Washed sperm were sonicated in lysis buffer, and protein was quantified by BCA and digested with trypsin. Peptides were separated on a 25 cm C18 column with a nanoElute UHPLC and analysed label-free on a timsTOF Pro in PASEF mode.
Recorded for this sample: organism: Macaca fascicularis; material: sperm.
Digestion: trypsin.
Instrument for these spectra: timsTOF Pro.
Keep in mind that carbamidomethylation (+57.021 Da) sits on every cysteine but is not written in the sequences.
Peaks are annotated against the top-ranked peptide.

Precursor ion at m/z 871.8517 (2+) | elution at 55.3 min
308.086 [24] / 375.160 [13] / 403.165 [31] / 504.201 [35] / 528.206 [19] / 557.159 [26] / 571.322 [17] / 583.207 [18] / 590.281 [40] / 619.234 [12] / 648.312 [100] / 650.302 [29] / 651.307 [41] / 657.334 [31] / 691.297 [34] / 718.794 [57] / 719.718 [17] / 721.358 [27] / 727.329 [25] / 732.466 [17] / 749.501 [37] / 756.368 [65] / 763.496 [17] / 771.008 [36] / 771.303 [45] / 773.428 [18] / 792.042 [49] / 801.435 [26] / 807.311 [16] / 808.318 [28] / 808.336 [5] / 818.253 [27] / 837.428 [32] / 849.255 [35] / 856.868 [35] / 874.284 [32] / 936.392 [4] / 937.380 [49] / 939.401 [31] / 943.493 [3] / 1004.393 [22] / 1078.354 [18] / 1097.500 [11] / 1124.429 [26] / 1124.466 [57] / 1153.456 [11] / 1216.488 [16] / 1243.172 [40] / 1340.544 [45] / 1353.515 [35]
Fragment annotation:
y6	648.31
y7	808.34
y8	936.39
y10	1124.47
y12	1340.54
y13 2+	727.33
b3	403.17
b4	504.20
b5	619.23
b7	807.31
y13-NH3 2+	718.79
a3	375.16
Best candidate: CELTDSTQCPGTSMR [90%]
Modified residues: only the fixed ones
Chemical formula: C66H111N21O28S3
Calculated mass: 1741.7070 Da
Mass error: -10.4 ppm
Share of listed intensity explained: 27%
Backbone bonds with an ion: 7 of 14
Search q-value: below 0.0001
Residues the ladder does not order: C1-E2, S6-T7, P10-R15